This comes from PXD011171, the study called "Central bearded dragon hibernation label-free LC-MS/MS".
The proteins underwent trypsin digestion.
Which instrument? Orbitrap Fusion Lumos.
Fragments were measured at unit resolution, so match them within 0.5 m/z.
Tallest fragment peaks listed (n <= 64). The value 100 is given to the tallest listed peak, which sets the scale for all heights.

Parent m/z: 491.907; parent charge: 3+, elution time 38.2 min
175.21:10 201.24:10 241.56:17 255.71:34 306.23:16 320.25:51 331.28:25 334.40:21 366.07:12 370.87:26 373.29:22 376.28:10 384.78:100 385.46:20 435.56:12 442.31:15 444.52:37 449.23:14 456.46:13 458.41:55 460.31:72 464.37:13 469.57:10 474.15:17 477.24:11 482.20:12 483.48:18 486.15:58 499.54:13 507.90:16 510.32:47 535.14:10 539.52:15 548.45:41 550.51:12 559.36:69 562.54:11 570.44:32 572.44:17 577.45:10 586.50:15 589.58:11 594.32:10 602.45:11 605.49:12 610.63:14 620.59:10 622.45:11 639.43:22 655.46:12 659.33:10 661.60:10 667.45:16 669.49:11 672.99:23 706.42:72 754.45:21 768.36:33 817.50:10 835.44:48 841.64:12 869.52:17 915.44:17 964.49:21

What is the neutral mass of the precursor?
1472.699 Da, calculated as (m/z − 1.00728) × 3.

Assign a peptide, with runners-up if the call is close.
RSEHEEFVEVGR
ID confidence: secure

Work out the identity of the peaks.
b6++ 384.78 | y6 706.42 | y4 460.31 | y5 559.36 | p-H2O+++ 486.15 | b7++ 458.41 | b5++ 320.25 | y7 835.44 | b4 510.32 | b4++ 255.71 | b6 768.36 | y3 331.28 | b3 373.29 | b5 639.43 | y8 964.49 | b9++ 572.44 | b7 915.44 | b8++ 507.90 | y4-H2O 442.31 | y1 175.21 | y11++ 659.33

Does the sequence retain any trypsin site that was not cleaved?
1 (after R1).

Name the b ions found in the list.
b3, b4, b5, b6, b7, b8 and b9.

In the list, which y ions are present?
y1, y3, y4, y5, y6, y7, y8 and y11.

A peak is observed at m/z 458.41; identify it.
The peak at m/z 458.41 is assigned to b7++, which represents the first 7 residues (RSEHEEF), charge 2+.